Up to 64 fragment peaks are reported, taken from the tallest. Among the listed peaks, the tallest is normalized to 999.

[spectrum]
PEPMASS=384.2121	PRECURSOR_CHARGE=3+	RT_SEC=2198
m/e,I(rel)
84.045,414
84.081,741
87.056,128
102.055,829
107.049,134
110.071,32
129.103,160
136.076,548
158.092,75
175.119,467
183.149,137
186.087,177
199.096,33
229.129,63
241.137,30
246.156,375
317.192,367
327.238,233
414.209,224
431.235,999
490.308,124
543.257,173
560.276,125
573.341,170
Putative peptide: KVVYTENAAR
ID confidence: 99%
PTMs: none | Chemical formula: C50H83N15O16 | Matched intensity: 88% | Backbone bonds with an ion: 6 of 9 | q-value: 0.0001 | From protein: Elongation factor P (efp, Q88LS0) | Protein's organism: Pseudomonas putida | Measured neutral mass: 1149.614 Da
Marked peaks: y4 (431.235), imm. E (102.055), imm. K-NH3 (84.081), imm. Y (136.076), y1 (175.119), imm. E-H2O (84.045), y2 (246.156), y3 (317.192), b3 (327.238), y4-NH3 (414.209), int. NA (186.087), b5-H2O (573.341), imm. N (87.056), y5 (560.276), y1-NH3 (158.092), y2-NH3 (229.129)

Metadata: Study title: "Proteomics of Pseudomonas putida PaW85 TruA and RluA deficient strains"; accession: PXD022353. The sample is from Pseudomonas putida KT2440. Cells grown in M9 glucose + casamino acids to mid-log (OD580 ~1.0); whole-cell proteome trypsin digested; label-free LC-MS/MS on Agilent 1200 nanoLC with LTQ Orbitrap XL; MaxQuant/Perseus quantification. Sample details: strain: PaW85 (KT2440 isogenic); material: whole cells; genotype: wild type; medium: M9 glucose + casamino acids; time: mid-log phase. The peptides result from digestion with trypsin. Source instrument: LTQ Orbitrap XL.